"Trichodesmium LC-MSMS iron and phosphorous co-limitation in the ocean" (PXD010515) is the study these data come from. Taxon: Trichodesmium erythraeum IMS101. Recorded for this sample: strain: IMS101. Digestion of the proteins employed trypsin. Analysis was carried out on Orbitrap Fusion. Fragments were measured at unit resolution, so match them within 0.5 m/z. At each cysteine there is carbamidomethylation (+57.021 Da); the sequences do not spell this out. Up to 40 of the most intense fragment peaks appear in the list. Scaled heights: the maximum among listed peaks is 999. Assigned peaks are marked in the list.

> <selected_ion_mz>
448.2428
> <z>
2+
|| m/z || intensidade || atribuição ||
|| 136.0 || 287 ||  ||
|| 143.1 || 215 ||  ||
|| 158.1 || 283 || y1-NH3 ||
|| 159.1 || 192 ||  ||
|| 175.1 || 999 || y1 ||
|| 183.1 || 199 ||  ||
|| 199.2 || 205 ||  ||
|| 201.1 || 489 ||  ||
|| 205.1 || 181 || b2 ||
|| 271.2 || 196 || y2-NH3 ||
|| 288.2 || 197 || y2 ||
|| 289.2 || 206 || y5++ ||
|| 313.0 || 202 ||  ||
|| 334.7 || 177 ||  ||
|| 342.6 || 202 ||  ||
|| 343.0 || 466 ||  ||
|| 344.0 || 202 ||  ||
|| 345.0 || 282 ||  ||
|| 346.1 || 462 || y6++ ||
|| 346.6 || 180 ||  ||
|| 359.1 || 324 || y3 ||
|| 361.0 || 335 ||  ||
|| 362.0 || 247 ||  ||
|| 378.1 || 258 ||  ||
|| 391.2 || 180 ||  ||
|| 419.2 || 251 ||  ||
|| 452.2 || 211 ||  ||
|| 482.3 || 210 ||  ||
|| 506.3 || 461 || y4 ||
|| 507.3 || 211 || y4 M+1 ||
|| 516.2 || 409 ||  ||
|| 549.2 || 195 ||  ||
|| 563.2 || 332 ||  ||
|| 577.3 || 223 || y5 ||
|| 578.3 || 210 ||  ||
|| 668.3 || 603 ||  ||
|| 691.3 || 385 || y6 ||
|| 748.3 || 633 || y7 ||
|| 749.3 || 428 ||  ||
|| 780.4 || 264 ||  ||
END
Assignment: FGNAFALR
Estimated confidence: 99%
Alternative assignments: -
PTMs: none
Calculated monoisotopic mass: 894.4712 Da
Explained intensity: 39%
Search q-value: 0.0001
Source protein: Gas vesicle synthesis GvpLGvpF (Tery_2340, Q112L4)
Location: 79-86
Protein's organism: Trichodesmium erythraeum
Order not shown by the fragments: none